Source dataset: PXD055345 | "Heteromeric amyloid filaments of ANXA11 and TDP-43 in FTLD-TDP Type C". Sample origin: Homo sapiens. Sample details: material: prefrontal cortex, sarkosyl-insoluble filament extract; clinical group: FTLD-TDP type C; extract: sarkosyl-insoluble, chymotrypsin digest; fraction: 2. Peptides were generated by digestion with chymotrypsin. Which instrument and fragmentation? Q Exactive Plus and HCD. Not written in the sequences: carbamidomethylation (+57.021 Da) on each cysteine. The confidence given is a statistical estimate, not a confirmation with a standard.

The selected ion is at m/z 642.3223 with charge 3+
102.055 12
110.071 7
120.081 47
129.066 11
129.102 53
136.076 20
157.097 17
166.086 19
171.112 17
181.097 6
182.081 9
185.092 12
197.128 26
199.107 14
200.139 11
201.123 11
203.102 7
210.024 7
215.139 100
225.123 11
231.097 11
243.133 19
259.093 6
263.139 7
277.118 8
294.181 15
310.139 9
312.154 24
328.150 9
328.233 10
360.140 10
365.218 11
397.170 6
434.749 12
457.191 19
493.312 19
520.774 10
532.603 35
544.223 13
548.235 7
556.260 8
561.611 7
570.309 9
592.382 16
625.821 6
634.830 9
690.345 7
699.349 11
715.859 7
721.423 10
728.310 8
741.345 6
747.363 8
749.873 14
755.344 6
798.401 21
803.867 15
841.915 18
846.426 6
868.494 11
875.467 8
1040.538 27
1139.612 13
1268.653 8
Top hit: EISPTEEVGDFEVKAKF (high)
PTMs: none | Elemental formula: C87H133N19O30 | Error: -0.8 ppm | Matched intensity: 81% | Cleavages seen: 14 of 16 | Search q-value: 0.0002 | Source protein: Ras GTPase-activating-like protein IQGAP1 (IQGAP1, P46940) | Taxon: Homo sapiens | Observed mass: 1923.945 Da | Residues whose order the peaks leave open: E1-I2, G9-D10
Peak identities:
* 166.086 = y1
* 294.181 = y2
* 365.218 = y3
* 493.312 = y4
* 592.382 = y5
* 721.423 = y6
* 868.494 = y7
* 434.749 = y7(2+)
* 1040.538 = y9
* 520.774 = y9(2+)
* 1139.612 = y10
* 570.309 = y10(2+)
* 1268.653 = y11
* 634.830 = y11(2+)
* 699.349 = y12(2+)
* 749.873 = y13(2+)
* 798.401 = y14(2+)
* 532.603 = y14(3+)
* 841.915 = y15(2+)
* 561.611 = y15(3+)
* 243.133 = b2
* 625.821 = y11-H2O(2+)
* 690.345 = y12-H2O(2+)
* 225.123 = b2-H2O
* 312.154 = b3-H2O
* 102.055 = a1
* 215.139 = a2
* 129.102 = int. VG-CO
* 157.097 = int. VG
* 171.112 = int. PT-CO
* 181.097 = int. PT-H2O
* 185.092 = int. SP
* 199.107 = int. PT
* 200.139 = int. KA
* 201.123 = int. IS
* 203.102 = int. TE-CO
* 231.097 = int. TE
* 259.093 = int. EE
* 277.118 = int. FE
* 310.139 = int. PTE-H2O
* 328.150 = int. PTE
* 328.233 = int. KAK
* 360.140 = int. TEE
* 457.191 = int. PTEE
* 556.260 = int. PTEEV
* 120.081 = imm. F